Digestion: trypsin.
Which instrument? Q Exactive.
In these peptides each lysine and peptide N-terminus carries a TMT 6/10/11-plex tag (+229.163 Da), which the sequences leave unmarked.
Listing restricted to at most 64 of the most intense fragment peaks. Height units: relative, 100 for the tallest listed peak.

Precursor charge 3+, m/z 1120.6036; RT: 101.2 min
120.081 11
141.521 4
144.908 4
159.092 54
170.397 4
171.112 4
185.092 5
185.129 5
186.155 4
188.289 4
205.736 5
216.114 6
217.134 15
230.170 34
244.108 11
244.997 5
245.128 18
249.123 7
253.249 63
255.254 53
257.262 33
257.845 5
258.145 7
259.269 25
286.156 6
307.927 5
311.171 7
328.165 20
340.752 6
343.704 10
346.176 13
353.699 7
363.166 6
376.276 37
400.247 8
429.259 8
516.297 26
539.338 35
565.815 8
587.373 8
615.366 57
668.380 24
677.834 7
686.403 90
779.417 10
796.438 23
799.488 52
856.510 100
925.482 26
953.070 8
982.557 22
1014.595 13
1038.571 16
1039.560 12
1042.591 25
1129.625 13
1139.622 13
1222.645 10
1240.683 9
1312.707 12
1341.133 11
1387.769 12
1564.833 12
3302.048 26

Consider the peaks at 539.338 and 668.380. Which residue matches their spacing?
Taking the difference yields 129.042, in agreement with glutamate (E), residue mass 129.043.

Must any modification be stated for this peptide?
No.

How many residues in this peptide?
The peptide has 27 residues.

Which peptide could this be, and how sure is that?
ATNVALGWSVALGSPFTFATTLEQEYK (confidence 0.99)

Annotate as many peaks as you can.
120.081 is Imm-F; 159.092 is Imm-W; 171.112 is internal VA; 185.092 is internal SP; 185.129 is internal AL; 216.114 is internal GW-CO; 217.134 is internal PF-CO; 230.170 is cleaved tag; 244.108 is internal GW; 245.128 is internal PF; 249.123 is internal FT; 258.145 is internal SVA; 328.165 is internal PFT-H2O; 346.176 is internal PFT; 376.276 is y1; 516.297 is b3; 539.338 is y2; 587.373 is a4; 615.366 is b4; 668.380 is y3; 686.403 is b5; 779.417 is y4-NH3; 796.438 is y4; 799.488 is b6; 856.510 is b7; 925.482 is y5; 1014.595 is a8; 1038.571 is y6; 1042.591 is b8; 1129.625 is b9; 1139.622 is y7; 1222.645 is y8-H2O

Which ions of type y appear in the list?
y1, y2, y3, y4, y5, y6 and y7.

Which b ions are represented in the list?
b3, b4, b5, b6, b7, b8 and b9.

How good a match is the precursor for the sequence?
Computed m/z 1120.6024, giving +1.0 ppm error.

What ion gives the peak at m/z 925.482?
mz=925.482; ion=y5; description=the last 5 residues (EQEYK), charge 1+